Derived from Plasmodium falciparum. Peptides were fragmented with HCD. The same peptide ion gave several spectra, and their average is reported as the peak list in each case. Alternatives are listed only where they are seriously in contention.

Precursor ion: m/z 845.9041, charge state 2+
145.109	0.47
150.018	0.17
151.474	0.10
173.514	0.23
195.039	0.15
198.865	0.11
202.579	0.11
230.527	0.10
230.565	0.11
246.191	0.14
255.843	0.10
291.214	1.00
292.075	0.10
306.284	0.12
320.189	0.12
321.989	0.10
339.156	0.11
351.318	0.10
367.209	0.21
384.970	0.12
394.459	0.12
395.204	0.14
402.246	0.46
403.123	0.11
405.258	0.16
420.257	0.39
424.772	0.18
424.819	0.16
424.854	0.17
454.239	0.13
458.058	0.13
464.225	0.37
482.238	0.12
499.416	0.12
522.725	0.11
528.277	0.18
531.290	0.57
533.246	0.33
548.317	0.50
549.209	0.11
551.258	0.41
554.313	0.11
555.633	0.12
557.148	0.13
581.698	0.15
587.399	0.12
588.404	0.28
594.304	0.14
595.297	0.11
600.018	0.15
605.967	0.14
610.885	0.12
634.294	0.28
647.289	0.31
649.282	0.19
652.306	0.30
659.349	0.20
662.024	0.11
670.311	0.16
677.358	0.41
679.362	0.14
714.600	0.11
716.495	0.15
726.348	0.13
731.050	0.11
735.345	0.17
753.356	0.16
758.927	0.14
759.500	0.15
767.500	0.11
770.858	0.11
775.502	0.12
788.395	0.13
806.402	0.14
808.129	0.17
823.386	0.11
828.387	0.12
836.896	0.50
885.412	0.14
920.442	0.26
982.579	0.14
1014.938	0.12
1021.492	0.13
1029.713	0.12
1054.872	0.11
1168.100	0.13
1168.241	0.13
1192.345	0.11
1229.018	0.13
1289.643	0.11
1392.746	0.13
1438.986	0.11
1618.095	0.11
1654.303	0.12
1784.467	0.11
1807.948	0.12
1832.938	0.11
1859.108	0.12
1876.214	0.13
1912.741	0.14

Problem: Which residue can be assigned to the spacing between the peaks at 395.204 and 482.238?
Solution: A gap of 87.034 fits serine (S), residue mass 87.032.

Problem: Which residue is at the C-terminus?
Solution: Lysine (K).

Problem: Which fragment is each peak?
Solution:
  291.21 y1
  531.29 y3-NH3
  836.90 p-H2O²⁺
  548.32 y3
  145.11 cleaved tag
  402.25 y2-H2O
  551.26 b4-H2O
  677.36 y4
  420.26 y2
  464.23 b3-H2O
  652.31 b5-H2O
  920.44 y6
  367.21 a2
  659.35 y4-H2O
  670.31 b5
  753.36 b6-H2O
  395.20 b2
  806.40 y5
  885.41 b7
  1021.49 y7
  454.24 a3
  788.40 y5-H2O
  482.24 b3

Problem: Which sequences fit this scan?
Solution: [+144.1021]-SYSSTTNEEQEK[+144.1021]
Estimated confidence: 0.99

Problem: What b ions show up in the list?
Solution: b2, b3, b5 and b7.

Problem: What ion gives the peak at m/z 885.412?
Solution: m/z 885.412, ion b7, the first 7 residues (SYSSTTN), charge 1+.

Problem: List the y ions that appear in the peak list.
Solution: y1, y2, y3, y4, y5, y6 and y7.